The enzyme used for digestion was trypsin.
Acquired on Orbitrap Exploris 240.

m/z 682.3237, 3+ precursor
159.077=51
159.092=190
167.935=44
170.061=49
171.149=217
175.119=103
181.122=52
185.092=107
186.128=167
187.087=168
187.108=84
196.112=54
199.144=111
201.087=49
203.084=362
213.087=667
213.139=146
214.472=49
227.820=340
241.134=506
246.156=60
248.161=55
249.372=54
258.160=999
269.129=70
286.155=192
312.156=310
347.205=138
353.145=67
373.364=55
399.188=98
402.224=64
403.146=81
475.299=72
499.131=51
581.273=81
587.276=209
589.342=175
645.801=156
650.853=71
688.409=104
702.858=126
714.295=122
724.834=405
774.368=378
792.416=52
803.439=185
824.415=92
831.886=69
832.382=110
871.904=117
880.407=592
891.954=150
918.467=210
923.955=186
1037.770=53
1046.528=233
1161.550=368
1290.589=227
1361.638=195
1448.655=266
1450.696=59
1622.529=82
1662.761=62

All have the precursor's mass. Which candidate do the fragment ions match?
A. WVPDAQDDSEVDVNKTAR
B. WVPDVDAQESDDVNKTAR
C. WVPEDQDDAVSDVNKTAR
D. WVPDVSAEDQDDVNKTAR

(D)

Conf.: near certain, 99%
Fragment ions: {"y1": 175.12, "y2": 246.16, "y3": 347.21, "y4": 475.30, "y5": 589.34, "y6": 688.41, "y7": 803.44, "y7++": 402.22, "y8": 918.47, "y9": 1046.53, "y10": 1161.55, "y10++": 581.27, "y11": 1290.59, "y11++": 645.80, "y12": 1361.64, "y13": 1448.66, "y13++": 724.83, "y14++": 774.37, "y15": 1662.76, "y15++": 831.89, "y16++": 880.41, "y16+++": 587.28, "b2": 286.16, "y16-NH3++": 871.90, "a2": 258.16, "internal-SA": 159.08, "internal-PD-CO": 185.09, "internal-VS": 187.11, "internal-AE": 201.09, "internal-PD": 213.09, "internal-VPD": 312.16, "internal-PDVS": 399.19, "internal-SAED": 403.15, "immonium W": 159.09, "y15++ M+1": 832.38}